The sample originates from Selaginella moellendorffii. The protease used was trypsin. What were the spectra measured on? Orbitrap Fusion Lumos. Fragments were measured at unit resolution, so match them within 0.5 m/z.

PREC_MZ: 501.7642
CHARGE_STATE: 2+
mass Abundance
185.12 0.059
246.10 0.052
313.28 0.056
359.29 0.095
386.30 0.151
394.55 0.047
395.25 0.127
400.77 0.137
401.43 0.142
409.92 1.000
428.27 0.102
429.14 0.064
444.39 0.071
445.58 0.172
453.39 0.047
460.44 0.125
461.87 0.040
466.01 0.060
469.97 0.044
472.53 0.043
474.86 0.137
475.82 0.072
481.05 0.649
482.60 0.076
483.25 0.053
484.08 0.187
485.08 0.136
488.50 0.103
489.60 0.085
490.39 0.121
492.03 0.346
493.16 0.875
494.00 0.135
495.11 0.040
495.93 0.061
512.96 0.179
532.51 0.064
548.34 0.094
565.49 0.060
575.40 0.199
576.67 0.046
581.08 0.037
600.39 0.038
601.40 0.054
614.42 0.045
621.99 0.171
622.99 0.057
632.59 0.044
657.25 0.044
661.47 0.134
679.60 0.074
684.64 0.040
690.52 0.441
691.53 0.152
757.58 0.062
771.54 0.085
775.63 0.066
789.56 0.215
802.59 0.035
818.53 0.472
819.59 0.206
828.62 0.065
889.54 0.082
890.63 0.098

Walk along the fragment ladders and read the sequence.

Converting the precursor at m/z 501.7642 (2+) to neutral mass gives 1001.514 Da.

Take water plus a proton (19.018) as the start and read the y series from the C-terminus:
y2 246.10: +227.08 = a gap that fits A + R, or K/Q + V, or L/I + N (order open)
y3 359.29: +113.19 = L/I
y4 488.50: +129.21 = E
y5 575.40: +86.90 = S
y6 690.52: +115.12 = D
y7 818.53: +128.01 = K/Q
y8 889.54: +71.01 = A
Gap from the last y ion to MH+: 112.98 = L/I

The b series goes from the N-terminus, and its starting value is a proton (1.007):
b2 185.12: +184.11 = a gap that fits A + L/I, or P + S (order open)
b3 313.28: +128.16 = K/Q
b4 428.27: +114.99 = D
b? 757.58: +329.31 = a stretch that the mass alone does not identify
b? 828.62: +71.04 = A
Delta mass, final b ion to full peptide (MH+ minus water): 155.89 = R

The peptide LAQDSELAR is the match, with a theoretical mass of 1001.514 Da. The ladders do not distinguish L from I or K from Q.

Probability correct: 0.99
Marked peaks: 246.10 y2, 359.29 y3, 488.50 y4, 575.40 y5, 690.52 y6, 818.53 y7, 409.92 y7 2+, 889.54 y8, 445.58 y8 2+, 185.12 b2, 313.28 b3, 428.27 b4, 757.58 b7, 828.62 b8, 493.16 parent-H2O 2+, 691.53 y6 13C, 819.59 y7 13C